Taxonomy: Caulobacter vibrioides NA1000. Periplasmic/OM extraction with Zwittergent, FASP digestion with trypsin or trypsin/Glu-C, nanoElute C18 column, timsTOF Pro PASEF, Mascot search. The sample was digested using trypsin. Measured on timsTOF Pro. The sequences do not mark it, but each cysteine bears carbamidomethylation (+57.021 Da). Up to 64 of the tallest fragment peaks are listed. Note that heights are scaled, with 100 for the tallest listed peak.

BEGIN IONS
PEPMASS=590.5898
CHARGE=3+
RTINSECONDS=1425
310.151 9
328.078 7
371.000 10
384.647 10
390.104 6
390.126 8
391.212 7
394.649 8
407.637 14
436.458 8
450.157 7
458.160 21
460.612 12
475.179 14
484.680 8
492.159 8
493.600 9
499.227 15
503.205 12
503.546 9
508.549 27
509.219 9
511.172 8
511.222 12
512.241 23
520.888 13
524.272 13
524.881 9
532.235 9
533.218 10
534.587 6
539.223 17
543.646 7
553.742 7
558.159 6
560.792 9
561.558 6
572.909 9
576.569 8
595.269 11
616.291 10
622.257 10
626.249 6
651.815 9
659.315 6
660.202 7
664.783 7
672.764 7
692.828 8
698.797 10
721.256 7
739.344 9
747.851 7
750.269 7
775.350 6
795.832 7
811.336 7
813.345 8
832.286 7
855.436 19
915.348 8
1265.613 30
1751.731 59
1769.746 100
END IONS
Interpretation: CDNDATHTPVFHQVE (confidence 99%)
Modified residues: only the fixed ones | Chemical formula: C74H108N22O27S | Matched intensity: 32% | Cleavages seen: 7 of 14 | From protein: Phenylalanine--tRNA ligase alpha subunit (pheS, B8H307) | Location: 201-215 | Observed mass: 1768.748 Da | Peptide ends: one end was not made by the enzyme
Assigned peaks: 512.241: y4 | 659.315: y5 +F | 855.436: y7 +PV | 1265.613: y11 | 747.851: y13(2+) +ND | 390.104: b3 +CDN | 407.637: b7(2+) | 458.160: b8(2+) +T | 739.344: y13-17(2+) | 558.159: b5-18 | 660.202: b6-17 | 1769.746: precursor